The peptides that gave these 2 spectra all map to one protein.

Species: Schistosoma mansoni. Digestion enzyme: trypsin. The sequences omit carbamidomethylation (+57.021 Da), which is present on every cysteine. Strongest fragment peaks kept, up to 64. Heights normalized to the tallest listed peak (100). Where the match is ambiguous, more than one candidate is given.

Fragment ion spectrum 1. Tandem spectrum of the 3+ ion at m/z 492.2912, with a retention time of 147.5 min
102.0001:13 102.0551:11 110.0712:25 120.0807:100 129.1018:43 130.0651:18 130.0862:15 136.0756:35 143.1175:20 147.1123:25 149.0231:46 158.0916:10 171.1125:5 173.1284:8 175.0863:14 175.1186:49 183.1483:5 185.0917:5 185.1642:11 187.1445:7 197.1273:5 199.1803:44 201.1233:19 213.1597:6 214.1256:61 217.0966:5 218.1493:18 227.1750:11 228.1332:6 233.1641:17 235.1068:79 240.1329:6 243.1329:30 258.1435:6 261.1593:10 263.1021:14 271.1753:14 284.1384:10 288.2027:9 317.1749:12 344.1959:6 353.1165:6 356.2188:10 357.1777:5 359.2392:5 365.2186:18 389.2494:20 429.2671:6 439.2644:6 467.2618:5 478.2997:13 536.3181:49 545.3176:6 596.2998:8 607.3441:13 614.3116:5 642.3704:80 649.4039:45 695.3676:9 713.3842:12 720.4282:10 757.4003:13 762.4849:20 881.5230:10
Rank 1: EKGGLEVLLFTIR
Confidence: 0.99
Annotated peaks: [(102.0551, "a1"), (120.0807, "immonium F"), (158.0916, "y1-17"), (175.1186, "y1"), (228.1332, "GGL internal"), (240.1329, "b2-18"), (258.1435, "b2"), (271.1753, "y2-17"), (288.2027, "y2"), (357.1777, "GGLE internal"), (389.2494, "y3"), (467.2618, "b5-18"), (536.3181, "y4"), (596.2998, "b6-18"), (614.3116, "b6"), (642.3704, "b12-17^2"), (649.4039, "y5"), (695.3676, "b7-18"), (713.3842, "b7"), (762.4849, "y6")]
Likely interfering peptide: DFIELFAK (2+, m/z 491.77): y1 147.1123, y2 218.1493, b2 263.1021, y3 365.2186, y4 478.2997, y5 607.3441, y6 720.4282

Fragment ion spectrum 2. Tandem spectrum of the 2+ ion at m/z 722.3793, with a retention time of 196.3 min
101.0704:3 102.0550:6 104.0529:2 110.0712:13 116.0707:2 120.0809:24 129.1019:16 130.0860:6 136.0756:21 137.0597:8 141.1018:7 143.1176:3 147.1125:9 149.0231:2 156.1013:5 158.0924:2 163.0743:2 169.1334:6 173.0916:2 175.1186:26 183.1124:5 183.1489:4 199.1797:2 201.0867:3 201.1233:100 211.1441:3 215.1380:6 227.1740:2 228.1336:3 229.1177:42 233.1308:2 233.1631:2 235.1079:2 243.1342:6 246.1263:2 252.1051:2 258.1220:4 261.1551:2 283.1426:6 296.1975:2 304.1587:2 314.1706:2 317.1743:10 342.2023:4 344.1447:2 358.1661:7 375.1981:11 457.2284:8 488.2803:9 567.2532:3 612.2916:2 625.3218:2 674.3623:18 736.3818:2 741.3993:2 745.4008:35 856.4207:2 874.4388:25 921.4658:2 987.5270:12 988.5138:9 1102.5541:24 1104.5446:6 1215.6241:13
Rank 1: DILDLEAWIAER
Confidence: 0.99
Annotated peaks: [(102.0550, "immonium E"), (158.0924, "y1-17"), (173.0916, "EA-28 internal"), (175.1186, "y1"), (199.1797, "IL-28 internal"), (201.0867, "EA internal"), (201.1233, "a2"), (215.1380, "LE-28 internal"), (227.1740, "IL internal"), (229.1177, "b2"), (243.1342, "LE internal"), (258.1220, "AW internal"), (304.1587, "y2"), (314.1706, "LEA internal"), (342.2023, "b3"), (358.1661, "y3-17"), (375.1981, "y3"), (457.2284, "b4"), (488.2803, "y4"), (674.3623, "y5"), (745.4008, "y6"), (856.4207, "y7-18"), (874.4388, "y7"), (987.5270, "y8"), (1102.5541, "y9"), (1215.6241, "y10")]

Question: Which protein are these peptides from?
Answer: Spectrin beta chain (A0A3Q0KNV9).